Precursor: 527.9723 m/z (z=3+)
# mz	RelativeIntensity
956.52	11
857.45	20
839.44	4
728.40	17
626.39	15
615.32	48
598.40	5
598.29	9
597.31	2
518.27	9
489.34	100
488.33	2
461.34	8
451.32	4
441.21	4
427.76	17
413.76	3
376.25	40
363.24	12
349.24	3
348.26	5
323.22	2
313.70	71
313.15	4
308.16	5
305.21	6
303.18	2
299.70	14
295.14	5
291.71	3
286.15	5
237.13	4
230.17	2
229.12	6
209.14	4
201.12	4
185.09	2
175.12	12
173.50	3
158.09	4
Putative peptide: [+304.2071]-ALHVELPSQQR
Posterior probability: 0.99
Runners-up: -
PTMs: a TMTpro tag on the N-terminus | Calculated monoisotopic mass: 1580.8959 Da | Precursor error: -0.5 ppm | Bonds covered: 9 of 10 | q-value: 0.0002 | Measured neutral mass: 1580.895 Da | Order not fixed by the main ion series: S8-Q9
What each peak is:
* 489.34 = b2
* 313.70 = b3^2+
* 615.32 = y5
* 376.25 = b1
* 857.45 = y7
* 427.76 = b5^2+
* 728.40 = y6
* 626.39 = b3
* 175.12 = y1
* 363.24 = b4^2+
* 956.52 = y8
* 518.27 = y4
* 598.29 = y5-NH3
* 461.34 = a2
* 229.12 = VE internal
* 305.21 = cleaved tag
* 598.40 = a3
* 308.16 = y5^2+
* 286.15 = y2-NH3
* 348.26 = a1
* 295.14 = PSQ-H2O internal
* 209.14 = HV-CO internal
* 441.21 = PSQQ internal
* 201.12 = VE-CO internal
* 158.09 = y1-NH3
* 313.15 = PSQ internal
* 839.44 = y7-H2O
* 237.13 = HV internal
* 185.09 = PS internal
* 303.18 = y2
* 597.31 = y5-H2O

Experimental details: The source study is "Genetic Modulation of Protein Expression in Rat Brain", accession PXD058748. Derived from Rattus norvegicus. The sample: material: whole brain. The proteins had been digested by trypsin. Instrument used: Orbitrap Fusion. Fragmentation used: HCD.